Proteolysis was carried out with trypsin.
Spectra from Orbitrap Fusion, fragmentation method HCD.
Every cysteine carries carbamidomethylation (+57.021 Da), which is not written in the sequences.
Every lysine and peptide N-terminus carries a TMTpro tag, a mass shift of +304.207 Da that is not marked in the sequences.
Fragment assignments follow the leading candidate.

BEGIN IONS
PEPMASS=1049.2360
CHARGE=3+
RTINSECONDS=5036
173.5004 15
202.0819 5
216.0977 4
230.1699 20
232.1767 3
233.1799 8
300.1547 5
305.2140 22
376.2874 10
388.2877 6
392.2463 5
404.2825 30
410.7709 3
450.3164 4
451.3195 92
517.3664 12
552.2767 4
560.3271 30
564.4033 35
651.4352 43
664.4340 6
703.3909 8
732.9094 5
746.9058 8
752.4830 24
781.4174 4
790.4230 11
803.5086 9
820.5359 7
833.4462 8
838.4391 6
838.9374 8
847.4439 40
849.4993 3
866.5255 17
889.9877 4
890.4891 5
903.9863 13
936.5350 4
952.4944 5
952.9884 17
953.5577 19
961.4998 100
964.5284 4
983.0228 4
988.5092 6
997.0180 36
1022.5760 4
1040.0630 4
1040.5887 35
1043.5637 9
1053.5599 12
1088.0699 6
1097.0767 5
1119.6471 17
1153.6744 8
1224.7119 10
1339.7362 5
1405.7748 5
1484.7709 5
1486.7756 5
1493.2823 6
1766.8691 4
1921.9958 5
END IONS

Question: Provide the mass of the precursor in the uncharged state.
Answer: The m/z less the proton mass (1.00728), all multiplied by 3, is 3144.686 Da.

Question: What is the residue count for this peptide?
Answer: The peptide has 24 residues.

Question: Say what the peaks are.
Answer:
| m/z | ion |
|---|---|
| 451.3195 | y1+ +K |
| 564.4033 | y2+ +L |
| 651.4352 | y3+ +S |
| 752.4830 | y4+ +T |
| 866.5255 | y5+ +N |
| 953.5577 | y6+ +S |
| 1040.5887 | y7+ +S |
| 1153.6744 | y8+ +L |
| 1224.7119 | y9+ +A |
| 1339.7362 | y10+ +D |
| 404.2825 | b1+ +V |
| 517.3664 | b2+ +L |
| 664.4340 | b3+ +F |
| 820.5359 | b4+ +R |
| 410.7709 | b4++ |
| 1119.6471 | b7+ +PSD |
| 560.3271 | b7++ |
| 1405.7748 | b10+ +ATN |
| 703.3909 | b10++ |
| 746.9058 | b11++ +S |
| 790.4230 | b12++ +S |
| 847.4439 | b13++ +N |
| 903.9863 | b14++ +L |
| 1921.9958 | b15+ +D |
| 961.4998 | b15++ |
| 997.0180 | b16++ +A |
| 1053.5599 | b17++ +L |
| 1097.0767 | b18++ +S |
| 849.4993 | y5-NH3+ |
| 936.5350 | y6-NH3+ |
| 1022.5760 | y7-H2O+ |
| 803.5086 | b4-NH3+ |
| 781.4174 | b12-H2O++ |
| 838.4391 | b13-H2O++ |
| 838.9374 | b13-NH3++ |
| 952.4944 | b15-H2O++ |
| 952.9884 | b15-NH3++ |
| 988.5092 | b16-NH3++ |
| 1088.0699 | b18-H2O++ |
| 376.2874 | a1+ |
| 1043.5637 | parent-NH3+++ |
| 202.0819 | internal-NS |
| 216.0977 | internal-TN |
| 300.1547 | internal-LDA |
| 305.2140 | cleaved tag |

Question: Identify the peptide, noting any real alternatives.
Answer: VLFRPSDATNSSNLDALSSNTSLK
Posterior probability: 99%

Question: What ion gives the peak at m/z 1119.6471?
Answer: The annotation at m/z 1119.6471 is b7+, which stands for the first 7 residues (VLFRPSD), charge 1+.